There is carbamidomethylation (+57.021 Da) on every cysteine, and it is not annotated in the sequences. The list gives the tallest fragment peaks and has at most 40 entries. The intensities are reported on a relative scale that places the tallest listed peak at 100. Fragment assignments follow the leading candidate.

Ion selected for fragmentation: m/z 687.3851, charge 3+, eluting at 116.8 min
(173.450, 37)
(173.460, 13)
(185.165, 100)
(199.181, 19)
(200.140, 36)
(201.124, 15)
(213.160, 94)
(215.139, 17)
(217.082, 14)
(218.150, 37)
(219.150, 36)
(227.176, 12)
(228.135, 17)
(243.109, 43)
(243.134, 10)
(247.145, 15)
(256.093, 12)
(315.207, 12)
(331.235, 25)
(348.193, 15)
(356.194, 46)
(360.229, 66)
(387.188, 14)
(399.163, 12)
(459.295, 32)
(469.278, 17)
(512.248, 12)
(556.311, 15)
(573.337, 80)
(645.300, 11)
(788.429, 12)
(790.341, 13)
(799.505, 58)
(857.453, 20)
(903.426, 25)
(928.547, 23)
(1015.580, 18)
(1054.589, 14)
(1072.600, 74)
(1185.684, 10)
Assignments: 218.150 y2 +AK | 331.235 y3 +I | 573.337 y5 +NQ | 799.505 y7 +LI | 928.547 y8 +E | 1015.580 y9 +S | 1072.600 y10 +G | 1185.684 y11 +I | 213.160 b2 +VI | 360.229 b3 +F | 459.295 b4 +V | 788.429 b9 | 200.140 y2-H2O | 201.124 y2-NH3 | 556.311 y5-NH3 | 1054.589 y10-H2O | 857.453 b10-H2O | 185.165 a2 | 199.181 internal LI-CO | 215.139 internal EL-CO | 217.082 internal SE | 219.150 internal FV-CO | 227.176 internal LI | 228.135 internal IN | 243.109 internal NQ | 243.134 internal EL | 247.145 internal FV | 348.193 internal FVT | 356.194 internal INQ | 387.188 internal IGSE | 469.278 internal LINQ
Possible peptides:
  VIFVTGGGGSIGSELINQIAK (99%)
Elemental formula: C92H154N24O29; Calculated monoisotopic mass: 2059.1314 Da; Error: +1.0 ppm; Matched intensity: 87%; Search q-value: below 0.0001; From protein: Polysaccharide biosynthesis protein (cap5D, D5RFH5); Protein positions: 281-301; Organism: Fusobacterium nucleatum; Residues whose order the peaks leave open: V1-I2, T5-G9, N17-Q18, A20-K21

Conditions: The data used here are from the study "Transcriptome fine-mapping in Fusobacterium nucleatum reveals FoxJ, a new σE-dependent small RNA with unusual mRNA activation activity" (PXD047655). Derived from Fusobacterium nucleatum subsp. nucleatum ATCC 23726. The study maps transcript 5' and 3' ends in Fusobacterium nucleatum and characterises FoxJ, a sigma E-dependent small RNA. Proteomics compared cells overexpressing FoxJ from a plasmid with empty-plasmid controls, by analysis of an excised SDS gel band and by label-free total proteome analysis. Sample details: strain: ATCC 23726; material: cells; genome: NZ_CP028109.1. The protein sample was treated with trypsin for digestion. Tandem mass spectra were obtained on Orbitrap Fusion by means of HCD fragmentation.